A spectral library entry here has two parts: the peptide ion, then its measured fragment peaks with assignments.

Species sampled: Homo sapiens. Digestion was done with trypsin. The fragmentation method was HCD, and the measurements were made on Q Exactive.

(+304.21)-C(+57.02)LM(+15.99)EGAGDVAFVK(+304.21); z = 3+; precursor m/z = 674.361
120.081=0.406 [F immonium];
187.108=0.070;
191.118=0.096 [internal-AF-28];
219.113=0.062 [internal-AF];
219.149=0.086;
230.170=0.114;
233.180=0.061;
244.093=0.080 [internal-AGD];
277.085=0.101 [internal-M(+15.99)E];
289.668=0.103;
301.114=0.117 [internal-GAGD];
305.214=0.110 [whole tag];
334.106=0.072 [internal-M(+15.99)EG];
363.186=0.398;
395.708=0.134;
412.146=0.079;
424.218=0.214;
427.707=0.275;
430.157=0.076;
447.213=0.120;
450.317=0.060;
451.320=1.000 [y1];
456.218=0.429;
465.245=0.449 [b1];
491.736=0.067;
545.761=0.113;
550.335=0.080 [a2];
550.388=0.640 [y2];
578.329=0.702 [b2];
661.366=0.114 [b3-64];
697.456=0.371 [y3];
725.364=0.374 [b3];
768.493=0.311 [y4];
790.408=0.099 [b4-64];
847.429=0.062 [b5-64];
854.407=0.190 [b4];
911.428=0.169 [b5];
982.465=0.073 [b6];
1090.515=0.162 [b8-64];
1154.514=0.252 [b8]
Est. probability: 0.99

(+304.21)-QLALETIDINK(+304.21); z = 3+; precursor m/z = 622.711
102.055=0.118 [E immonium];
120.081=0.056;
136.076=0.067;
187.144=0.146 [internal-TI-28];
195.076=0.058;
201.123=0.120 [internal-ID-28];
213.087=0.112 [internal-ET-18];
215.139=0.088 [internal-TI];
229.118=0.064 [internal-ID];
230.170=0.080;
231.097=0.034 [internal-ET];
233.180=0.063;
243.134=0.088 [internal-LE];
273.682=0.038;
280.165=0.036;
305.214=0.142 [whole tag];
309.200=0.135;
326.171=0.099;
330.166=0.081 [internal-TID];
365.743=0.039;
388.288=0.109;
404.283=0.069;
405.279=0.048 [a1];
433.273=0.398 [b1];
451.320=0.296 [y1];
518.362=0.049 [a2];
546.357=0.473 [b2];
548.335=0.063 [y2-17];
565.363=0.511 [y2];
589.399=0.066 [a3];
616.391=0.064;
617.394=1.000 [b3];
678.447=0.125 [y3];
702.483=0.040 [a4];
730.478=0.386 [b4];
793.474=0.186 [y4];
859.521=0.233 [b5];
942.558=0.182 [b6-18];
960.568=0.078 [b6];
1188.679=0.044 [b8]
Est. probability: 0.99